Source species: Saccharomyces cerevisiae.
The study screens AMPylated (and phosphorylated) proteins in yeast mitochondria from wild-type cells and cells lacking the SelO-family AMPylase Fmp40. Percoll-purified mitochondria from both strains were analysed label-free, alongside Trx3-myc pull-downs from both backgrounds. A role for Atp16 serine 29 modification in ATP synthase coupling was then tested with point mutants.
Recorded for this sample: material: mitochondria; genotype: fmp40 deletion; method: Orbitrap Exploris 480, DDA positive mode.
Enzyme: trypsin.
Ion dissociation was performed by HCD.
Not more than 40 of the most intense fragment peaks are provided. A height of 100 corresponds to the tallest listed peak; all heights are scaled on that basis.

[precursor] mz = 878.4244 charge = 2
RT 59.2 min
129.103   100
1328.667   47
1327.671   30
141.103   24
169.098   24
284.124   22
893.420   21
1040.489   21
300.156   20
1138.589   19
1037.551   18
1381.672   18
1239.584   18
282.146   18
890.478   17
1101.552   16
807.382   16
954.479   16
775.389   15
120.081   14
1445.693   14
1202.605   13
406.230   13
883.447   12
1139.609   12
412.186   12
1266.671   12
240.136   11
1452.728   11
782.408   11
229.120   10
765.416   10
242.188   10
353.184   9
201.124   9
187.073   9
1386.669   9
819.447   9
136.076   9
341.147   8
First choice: AAPAN(deam)GATFATFELAM(ox)R
Match probability: 0.90
Modifications: deamidation on N5 and oxidation on M16
Elemental formula: C77H118N20O25S
Calculated mass: 1754.8298 Da
Explained intensity: 25%
Bond coverage: 8 of 16
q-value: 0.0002
Protein match: Mitochondrial glycine transporter YMC1 (YMC1, P32331)
Taxon: Saccharomyces cerevisiae
Measured neutral mass: 1754.834 Da
Peak annotations:
129.103   100 = ?
1328.667   47 = ?
1327.671   30 = ?
141.103   24 = ?
169.098   24 = ?
284.124   22 = ?
893.420   21 = ?
1040.489   21 = ?
300.156   20 = ?
1138.589   19 = ?
1037.551   18 = y9-CH4SO
1381.672   18 = ?
1239.584   18 = ?
282.146   18 = ?
890.478   17 = y8-CH4SO
1101.552   16 = y9
807.382   16 = y15++
954.479   16 = y8
775.389   15 = ?
120.081   14 = imm F
1445.693   14 = y13
1202.605   13 = y10
406.230   13 = ?
883.447   12 = y7
1139.609   12 = ?
412.186   12 = ?
1266.671   12 = ?
240.136   11 = b3
1452.728   11 = y14-CH4SO
782.408   11 = y6
229.120   10 = ?
765.416   10 = ?
242.188   10 = ?
353.184   9 = ?
201.124   9 = ?
187.073   9 = ?
1386.669   9 = ?
819.447   9 = y7-CH4SO
136.076   9 = ?
341.147   8 = ?